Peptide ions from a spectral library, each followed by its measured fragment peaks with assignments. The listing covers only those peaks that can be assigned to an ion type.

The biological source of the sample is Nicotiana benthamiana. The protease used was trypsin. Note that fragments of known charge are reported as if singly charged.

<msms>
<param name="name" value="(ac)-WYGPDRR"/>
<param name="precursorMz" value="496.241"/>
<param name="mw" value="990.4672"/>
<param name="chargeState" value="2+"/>
<masses>112.09 136.08 159.09 175.12 201.10 300.66 313.21 314.19 331.22 364.17 374.15 582.31 583.29 600.32 643.25 661.27 745.37 746.36 763.38 817.36 991.48</masses>
<heights>3 5 2 13 10 3 2 1 10 2 5 2 7 6 1 2 2 4 8 2 100</heights>
<assignment>"R-17 immonium" "Y immonium" "W immonium" "y1" "a1" "y5^2+" "y2-18" "y2-17" "y2" "a2" "b2-18" "y5-18" "y5-17" "y5" "b5-18" "b5" "y6-18" "y6-17" "y6" "b6" "parent"</assignment>
</msms>
ID confidence: high, 90%